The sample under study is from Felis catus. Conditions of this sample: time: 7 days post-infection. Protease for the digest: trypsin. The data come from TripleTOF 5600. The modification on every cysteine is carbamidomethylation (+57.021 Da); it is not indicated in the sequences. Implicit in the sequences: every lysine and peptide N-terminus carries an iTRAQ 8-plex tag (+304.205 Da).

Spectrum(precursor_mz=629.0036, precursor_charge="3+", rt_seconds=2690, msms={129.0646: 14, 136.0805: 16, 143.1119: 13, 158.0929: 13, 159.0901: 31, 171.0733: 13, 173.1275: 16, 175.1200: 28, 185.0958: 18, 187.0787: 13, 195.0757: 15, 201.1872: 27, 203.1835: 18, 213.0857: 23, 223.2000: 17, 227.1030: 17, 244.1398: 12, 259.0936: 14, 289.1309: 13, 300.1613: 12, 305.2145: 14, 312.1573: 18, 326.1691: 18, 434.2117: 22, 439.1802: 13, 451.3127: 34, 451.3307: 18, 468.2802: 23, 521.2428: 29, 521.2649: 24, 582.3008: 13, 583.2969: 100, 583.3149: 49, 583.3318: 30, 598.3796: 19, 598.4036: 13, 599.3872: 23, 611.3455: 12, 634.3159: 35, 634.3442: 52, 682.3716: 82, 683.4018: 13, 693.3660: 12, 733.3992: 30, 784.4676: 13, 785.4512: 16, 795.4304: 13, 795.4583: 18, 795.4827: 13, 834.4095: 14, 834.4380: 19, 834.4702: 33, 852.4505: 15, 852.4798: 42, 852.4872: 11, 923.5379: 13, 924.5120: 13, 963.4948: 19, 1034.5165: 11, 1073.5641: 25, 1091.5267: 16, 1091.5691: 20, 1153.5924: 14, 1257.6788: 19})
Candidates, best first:
1. YNVLGAETVISQMR - confident, 99%
Elemental formula: C75[13C]7H137N22[15N]O25S
Theoretical neutral mass: 1884.0082 Da
Precursor error: -10.2 ppm
Intensity explained: 23%
Bond coverage: 10 of 13
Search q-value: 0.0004
Organism: Felis catus
Measured neutral mass: 1883.989 Da
Order not shown by the fragments: N2-L4, Q12-M13
Annotated peaks: {"175.1200": "y1", "434.2117": "y3", "521.2428": "y4", "634.3442": "y5", "733.3992": "y6", "834.4380": "y7", "963.4948": "y8", "1034.5165": "y9", "1091.5691": "y10", "468.2802": "b1", "158.0929": "y1-NH3", "289.1309": "y2-NH3", "834.4702": "b5-NH3", "305.2145": "intact tag"}